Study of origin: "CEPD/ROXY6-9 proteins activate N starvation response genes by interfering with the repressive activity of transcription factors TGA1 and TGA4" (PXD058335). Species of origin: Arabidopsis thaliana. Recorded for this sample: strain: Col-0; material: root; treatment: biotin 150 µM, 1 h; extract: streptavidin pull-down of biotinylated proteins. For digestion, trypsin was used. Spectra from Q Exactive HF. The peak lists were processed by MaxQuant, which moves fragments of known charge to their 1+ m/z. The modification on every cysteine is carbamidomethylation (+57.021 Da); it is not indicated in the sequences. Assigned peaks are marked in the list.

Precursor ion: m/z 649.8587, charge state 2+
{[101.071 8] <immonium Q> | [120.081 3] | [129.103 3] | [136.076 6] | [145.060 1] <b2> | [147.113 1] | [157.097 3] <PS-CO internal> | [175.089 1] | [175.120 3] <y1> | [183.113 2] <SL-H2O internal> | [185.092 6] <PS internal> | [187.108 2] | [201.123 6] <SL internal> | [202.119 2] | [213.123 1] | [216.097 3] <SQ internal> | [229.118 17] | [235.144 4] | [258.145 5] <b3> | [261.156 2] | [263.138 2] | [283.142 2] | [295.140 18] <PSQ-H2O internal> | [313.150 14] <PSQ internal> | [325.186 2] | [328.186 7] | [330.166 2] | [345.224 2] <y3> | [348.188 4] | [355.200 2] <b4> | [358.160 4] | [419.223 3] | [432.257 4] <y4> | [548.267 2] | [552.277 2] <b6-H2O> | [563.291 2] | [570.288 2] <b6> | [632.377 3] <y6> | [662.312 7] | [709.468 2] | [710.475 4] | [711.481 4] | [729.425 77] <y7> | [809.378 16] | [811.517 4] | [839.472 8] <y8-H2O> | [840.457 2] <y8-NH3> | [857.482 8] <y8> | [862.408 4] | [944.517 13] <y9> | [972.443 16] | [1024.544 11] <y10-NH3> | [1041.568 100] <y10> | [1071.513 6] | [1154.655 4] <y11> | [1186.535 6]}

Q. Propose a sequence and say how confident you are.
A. SGLPSQPSLSGIR
Certainty: almost certain
Next best: n/a

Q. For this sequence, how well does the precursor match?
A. The deviation from the calculated m/z of 649.8568 is +2.9 ppm.

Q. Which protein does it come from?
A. Uncharacterized protein (C24_LOCUS15019, A0A5S9XIU0), residues 1374 to 1386; it is shared, with other genes numbering 8.

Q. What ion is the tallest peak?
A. m/z 1041.568 is y10: the last 10 residues (PSQPSLSGIR), charge 1+.

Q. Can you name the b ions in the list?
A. b2, b3, b4 and b6.